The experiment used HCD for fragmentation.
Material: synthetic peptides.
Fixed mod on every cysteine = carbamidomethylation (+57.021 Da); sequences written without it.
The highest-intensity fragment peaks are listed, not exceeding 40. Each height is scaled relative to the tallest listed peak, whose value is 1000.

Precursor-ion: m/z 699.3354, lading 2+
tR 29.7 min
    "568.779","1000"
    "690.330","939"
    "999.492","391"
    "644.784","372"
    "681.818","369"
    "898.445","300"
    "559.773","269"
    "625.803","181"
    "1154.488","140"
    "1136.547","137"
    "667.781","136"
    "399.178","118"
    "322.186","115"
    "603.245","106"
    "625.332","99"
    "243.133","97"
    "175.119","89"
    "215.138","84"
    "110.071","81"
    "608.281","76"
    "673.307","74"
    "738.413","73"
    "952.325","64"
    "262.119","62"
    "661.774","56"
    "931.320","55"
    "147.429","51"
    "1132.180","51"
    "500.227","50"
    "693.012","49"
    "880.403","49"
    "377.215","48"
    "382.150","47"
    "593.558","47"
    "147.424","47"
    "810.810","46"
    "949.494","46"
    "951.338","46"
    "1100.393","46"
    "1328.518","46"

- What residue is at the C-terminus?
  R (arginine).

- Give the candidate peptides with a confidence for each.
  FNHTCLTFTTR - 99%

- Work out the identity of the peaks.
  175.119: y1
377.215: y3
625.332: y5
738.413: y6
898.445: y7
999.492: y8
1136.547: y9
568.779: y9^2
625.803: y10^2
262.119: b2
399.178: b3
500.227: b4
559.773: y9-H2O^2
382.150: b3-NH3
690.330: precursor-H2O^2
215.138: internal LT
110.071: immonium H